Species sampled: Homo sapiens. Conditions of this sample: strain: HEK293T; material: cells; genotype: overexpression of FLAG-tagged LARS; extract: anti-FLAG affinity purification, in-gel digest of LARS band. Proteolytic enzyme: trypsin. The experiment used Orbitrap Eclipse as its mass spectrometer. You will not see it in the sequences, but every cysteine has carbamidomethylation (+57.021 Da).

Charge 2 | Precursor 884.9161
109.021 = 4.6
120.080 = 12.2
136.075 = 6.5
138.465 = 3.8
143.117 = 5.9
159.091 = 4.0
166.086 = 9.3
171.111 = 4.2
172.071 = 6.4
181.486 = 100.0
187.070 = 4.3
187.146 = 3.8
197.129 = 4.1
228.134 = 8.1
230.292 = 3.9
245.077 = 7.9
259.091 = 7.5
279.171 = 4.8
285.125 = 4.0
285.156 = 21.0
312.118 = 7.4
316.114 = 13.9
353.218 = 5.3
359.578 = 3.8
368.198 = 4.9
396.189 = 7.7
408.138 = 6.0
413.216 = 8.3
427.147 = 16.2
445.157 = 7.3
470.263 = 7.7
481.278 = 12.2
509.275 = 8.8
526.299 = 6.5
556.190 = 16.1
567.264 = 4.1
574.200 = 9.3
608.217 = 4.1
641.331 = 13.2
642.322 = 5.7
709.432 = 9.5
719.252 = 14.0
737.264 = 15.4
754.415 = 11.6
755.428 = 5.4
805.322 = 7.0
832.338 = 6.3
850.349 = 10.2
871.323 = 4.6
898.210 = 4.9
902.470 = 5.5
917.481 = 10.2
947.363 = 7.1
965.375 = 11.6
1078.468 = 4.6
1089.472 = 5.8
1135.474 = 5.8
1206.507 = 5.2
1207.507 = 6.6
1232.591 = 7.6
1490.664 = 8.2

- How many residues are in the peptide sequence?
  16 residues.

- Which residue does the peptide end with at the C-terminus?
  Phenylalanine, symbol F.

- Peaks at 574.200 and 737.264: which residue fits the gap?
  Gap 163.064: tyrosine (Y), residue mass 163.063.

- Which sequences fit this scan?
  EEADEYIDIGALNGIF 0.99

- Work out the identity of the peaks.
  285.156: internal-LNG; 427.147: b4-H2O; 556.190: b5-H2O; 737.264: b6; 719.252: b6-H2O; 316.114: internal-EAD; 120.080: F immonium; 965.375: b8; 850.349: b7; 166.086: y1; 574.200: b5; 1490.664: b14; 259.091: b2; 312.118: b3-H2O; 445.157: b4; 947.363: b8-H2O; 1207.507: b11 isotope; 136.075: Y immonium; 832.338: b7-H2O; 408.138: internal-DEY; 1135.474: b10; 902.470: y9-NH3; 1206.507: b11; 279.171: y2; 1078.468: b9

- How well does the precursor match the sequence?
  Referenced to the computed m/z of 884.9174, the error is -1.5 ppm.

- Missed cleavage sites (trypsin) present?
  Zero.

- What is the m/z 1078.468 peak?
  m/z 1078.468 is labelled b9, which refers to the first 9 residues (EEADEYIDI), charge 1+.